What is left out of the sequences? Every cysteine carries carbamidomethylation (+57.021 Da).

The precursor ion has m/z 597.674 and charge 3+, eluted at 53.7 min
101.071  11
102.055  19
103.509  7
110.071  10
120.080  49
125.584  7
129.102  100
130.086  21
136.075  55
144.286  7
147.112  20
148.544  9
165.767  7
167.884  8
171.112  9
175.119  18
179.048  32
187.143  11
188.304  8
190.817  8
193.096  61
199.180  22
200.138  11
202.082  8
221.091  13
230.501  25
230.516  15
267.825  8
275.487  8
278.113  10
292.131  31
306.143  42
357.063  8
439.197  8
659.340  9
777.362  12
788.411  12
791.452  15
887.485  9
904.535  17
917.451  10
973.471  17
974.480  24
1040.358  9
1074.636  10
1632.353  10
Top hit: KAISSTEAVLNNRFIK
How sure: very likely
Molecular formula: C79H135N23O24
Monoisotopic mass: 1790.0050 Da
Cleavages seen: 6 of 15
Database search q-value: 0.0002
Species: Homo sapiens
Neutral mass: 1790.000 Da
Order not fixed by the main ion series: K1-A2, I3-E7, N11-I15
Annotation:
147.112 y1
791.452 y6
904.535 y7
1074.636 y9
200.138 b2
788.411 b8
887.485 b9
129.102 y1-H2O
130.086 y1-NH3
102.055 immonium E
120.080 immonium F

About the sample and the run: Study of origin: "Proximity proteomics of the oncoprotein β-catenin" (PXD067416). Sampled organism(s): Homo sapiens. The proteins had been digested by trypsin. Instrument and fragmentation method: LTQ Orbitrap Velos, HCD.